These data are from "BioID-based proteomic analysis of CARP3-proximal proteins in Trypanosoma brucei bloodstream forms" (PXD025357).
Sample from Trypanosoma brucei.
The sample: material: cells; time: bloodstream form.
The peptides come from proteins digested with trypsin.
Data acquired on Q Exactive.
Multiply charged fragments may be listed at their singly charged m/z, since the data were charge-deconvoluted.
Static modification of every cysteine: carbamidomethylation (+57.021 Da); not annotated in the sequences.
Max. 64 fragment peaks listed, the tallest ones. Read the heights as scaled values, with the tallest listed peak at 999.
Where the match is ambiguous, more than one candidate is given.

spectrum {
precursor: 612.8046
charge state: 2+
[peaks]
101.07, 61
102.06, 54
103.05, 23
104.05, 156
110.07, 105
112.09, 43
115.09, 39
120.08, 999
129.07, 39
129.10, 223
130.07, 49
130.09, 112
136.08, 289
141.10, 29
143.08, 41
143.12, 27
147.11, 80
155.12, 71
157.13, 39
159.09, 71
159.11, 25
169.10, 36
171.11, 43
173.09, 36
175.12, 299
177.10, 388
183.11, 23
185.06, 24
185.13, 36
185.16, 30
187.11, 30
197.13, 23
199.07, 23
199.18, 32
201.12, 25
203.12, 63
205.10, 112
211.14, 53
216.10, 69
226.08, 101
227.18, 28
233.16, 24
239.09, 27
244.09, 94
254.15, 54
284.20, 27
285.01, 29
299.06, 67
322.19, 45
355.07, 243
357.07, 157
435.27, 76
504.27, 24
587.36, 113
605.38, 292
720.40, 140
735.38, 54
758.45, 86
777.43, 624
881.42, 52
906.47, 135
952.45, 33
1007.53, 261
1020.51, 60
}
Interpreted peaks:
imm(E)	102.06
imm(R-NH3)	112.09
imm(F)	120.08
internal GL-CO	143.12
internal GL	171.11
y1+	175.12
a2+	177.10
internal LL-CO	199.18
b2+	205.10
internal NE-CO	216.10
internal NE-H2O	226.08
internal LL	227.18
internal NE	244.09
internal GLL	284.20
y2+	322.19
y3+	435.27
y5+	605.38
y6+	720.40
y7+	777.43
y8+	906.47
y9+	1020.51
ID: GFNEGN(+0.98)GLLFR - 99%
Formula: C55H81N15O17
Calculated mass: 1223.5935 Da
Error: +0.9 ppm
Bond coverage: 8 of 10